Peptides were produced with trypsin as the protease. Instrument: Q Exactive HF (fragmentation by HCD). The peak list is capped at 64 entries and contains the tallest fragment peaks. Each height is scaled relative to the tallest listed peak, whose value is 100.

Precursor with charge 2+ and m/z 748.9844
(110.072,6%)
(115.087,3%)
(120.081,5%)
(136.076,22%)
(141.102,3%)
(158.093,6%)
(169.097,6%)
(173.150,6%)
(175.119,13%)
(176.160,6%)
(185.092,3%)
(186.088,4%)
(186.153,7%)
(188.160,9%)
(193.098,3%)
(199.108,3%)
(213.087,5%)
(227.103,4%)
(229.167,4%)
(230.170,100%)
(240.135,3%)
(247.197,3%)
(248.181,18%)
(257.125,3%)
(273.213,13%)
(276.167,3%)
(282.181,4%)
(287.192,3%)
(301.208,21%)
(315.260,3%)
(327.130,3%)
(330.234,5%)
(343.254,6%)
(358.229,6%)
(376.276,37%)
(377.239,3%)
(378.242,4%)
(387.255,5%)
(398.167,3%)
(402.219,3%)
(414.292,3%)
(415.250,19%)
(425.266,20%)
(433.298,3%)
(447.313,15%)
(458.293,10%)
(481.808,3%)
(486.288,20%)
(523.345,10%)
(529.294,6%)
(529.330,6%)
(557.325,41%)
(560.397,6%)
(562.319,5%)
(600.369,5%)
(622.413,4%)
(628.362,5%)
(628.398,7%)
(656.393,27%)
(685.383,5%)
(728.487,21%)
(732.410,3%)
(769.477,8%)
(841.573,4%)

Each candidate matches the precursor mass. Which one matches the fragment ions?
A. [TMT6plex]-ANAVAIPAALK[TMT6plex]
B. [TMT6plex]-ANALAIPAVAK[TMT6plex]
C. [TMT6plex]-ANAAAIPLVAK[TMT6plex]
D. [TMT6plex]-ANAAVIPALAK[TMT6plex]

The answer is D, [TMT6plex]-ANAAVIPALAK[TMT6plex]. Matched ions (b and y): 9 for A, 5 for B, 7 for C and 11 for D.

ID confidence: almost certain
Identified fragments:
intact tag	230.170
NAA internal	257.125
a1	273.213
IPA internal	282.181
b1	301.208
y1	376.276
a2	387.255
b2	415.250
y2	447.313
a3	458.293
b3	486.288
a4	529.330
b4	557.325
y3	560.397
a5	628.398
b5	656.393
y5	728.487
b6	769.477
y6	841.573
Probably co-isolated: [TMT6plex]-GANGVGYTNYPDNAVFK[TMT6plex], 3+, precursor 749.06. Ions: b2 358.229, y2 523.345, b4 529.294, y3 622.413, b5 628.362, b6 685.383